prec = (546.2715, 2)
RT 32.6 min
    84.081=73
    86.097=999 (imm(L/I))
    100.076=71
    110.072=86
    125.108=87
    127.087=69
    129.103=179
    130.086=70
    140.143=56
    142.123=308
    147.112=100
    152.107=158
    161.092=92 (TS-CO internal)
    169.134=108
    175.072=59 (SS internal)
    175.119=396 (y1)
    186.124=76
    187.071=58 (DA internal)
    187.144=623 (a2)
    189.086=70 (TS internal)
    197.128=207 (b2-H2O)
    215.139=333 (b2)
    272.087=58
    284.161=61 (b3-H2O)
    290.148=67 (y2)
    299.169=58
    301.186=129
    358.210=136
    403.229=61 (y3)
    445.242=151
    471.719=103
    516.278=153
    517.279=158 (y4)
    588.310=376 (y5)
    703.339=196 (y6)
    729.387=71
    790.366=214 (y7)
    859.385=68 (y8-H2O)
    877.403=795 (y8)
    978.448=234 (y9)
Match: LTSSDANLDR (99%)
Modified residues: none
Elemental formula: C43H74N14O19
Theoretical neutral mass: 1090.5255 Da
Error: +2.7 ppm
Share of listed intensity explained: 69%
Cleavages seen: 9 of 9
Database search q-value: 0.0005
From protein: DUF148 domain-containing protein (CELE_Y47G6A.15, Q65XX4)
Order not fixed by the main ion series: none

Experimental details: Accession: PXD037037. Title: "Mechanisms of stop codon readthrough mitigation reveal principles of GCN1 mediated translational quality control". The study's record names Caenorhabditis elegans and Homo sapiens. The peptides come from proteins digested with trypsin. Fragmentation: HCD; instrument: Q Exactive HF.